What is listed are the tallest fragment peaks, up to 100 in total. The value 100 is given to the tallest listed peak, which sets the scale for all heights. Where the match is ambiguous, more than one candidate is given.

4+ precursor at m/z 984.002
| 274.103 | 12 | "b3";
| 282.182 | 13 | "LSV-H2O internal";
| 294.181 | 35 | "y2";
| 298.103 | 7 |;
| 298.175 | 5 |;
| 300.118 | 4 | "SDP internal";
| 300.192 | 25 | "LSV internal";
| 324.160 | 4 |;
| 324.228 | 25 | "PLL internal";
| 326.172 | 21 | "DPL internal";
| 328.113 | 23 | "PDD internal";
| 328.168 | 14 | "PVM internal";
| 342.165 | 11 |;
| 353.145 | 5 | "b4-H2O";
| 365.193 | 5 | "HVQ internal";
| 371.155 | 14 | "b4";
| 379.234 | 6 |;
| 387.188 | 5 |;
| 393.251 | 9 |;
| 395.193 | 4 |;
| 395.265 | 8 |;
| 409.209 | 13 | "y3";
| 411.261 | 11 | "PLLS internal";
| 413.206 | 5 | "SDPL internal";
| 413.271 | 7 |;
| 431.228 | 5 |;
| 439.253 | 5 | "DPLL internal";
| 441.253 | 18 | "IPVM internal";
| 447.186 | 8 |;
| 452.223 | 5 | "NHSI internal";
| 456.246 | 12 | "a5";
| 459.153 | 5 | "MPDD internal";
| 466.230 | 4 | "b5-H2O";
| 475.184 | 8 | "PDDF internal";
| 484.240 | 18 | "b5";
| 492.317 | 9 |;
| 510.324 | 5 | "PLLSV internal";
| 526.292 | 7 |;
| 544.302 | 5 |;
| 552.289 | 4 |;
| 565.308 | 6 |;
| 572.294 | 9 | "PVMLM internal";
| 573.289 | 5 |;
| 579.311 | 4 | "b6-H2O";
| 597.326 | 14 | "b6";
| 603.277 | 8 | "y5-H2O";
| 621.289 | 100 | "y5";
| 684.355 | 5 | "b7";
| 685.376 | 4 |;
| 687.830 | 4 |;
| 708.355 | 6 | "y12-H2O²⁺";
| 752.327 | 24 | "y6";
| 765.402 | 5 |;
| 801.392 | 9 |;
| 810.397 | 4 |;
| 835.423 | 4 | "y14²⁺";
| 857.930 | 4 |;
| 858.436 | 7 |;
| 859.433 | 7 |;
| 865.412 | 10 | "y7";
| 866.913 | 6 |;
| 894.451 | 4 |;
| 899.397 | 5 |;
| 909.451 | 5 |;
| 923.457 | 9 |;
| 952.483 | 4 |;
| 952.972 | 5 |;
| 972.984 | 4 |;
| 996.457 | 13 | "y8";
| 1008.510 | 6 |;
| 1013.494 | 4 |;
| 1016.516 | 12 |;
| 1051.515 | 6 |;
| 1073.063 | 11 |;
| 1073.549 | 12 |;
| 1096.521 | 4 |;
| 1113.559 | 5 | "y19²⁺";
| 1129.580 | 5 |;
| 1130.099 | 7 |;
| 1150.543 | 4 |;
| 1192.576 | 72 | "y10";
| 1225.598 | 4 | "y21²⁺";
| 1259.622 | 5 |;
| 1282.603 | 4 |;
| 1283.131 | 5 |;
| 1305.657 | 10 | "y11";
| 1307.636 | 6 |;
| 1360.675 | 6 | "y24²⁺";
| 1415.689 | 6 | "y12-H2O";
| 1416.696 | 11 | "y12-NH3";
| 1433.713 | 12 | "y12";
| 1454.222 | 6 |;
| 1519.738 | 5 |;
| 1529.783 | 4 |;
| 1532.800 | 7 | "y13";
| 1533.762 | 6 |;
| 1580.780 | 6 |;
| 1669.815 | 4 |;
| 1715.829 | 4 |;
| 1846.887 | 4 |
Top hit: ASDPLLSVLMWGVNHSINELSHVQIPVMLMPDDFK (prob. 99%)
PTMs: none; Theoretical neutral mass: 3931.9675 Da; Explained intensity: 66%; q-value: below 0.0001; Protein's organism: Felis catus; Precursor neutral mass: 3931.979 Da; Residues whose order the peaks leave open: A1-D3, V8-W11, G12-N14, H15-S16, I17-S21, P26-V27, P31-D32, F34-K35

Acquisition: Species: Felis catus. The sample: material: brain tissue; health: healthy. Digestion protease: trypsin. The peptide ions were fragmented by HCD; the mass spectrometer was Q Exactive HF.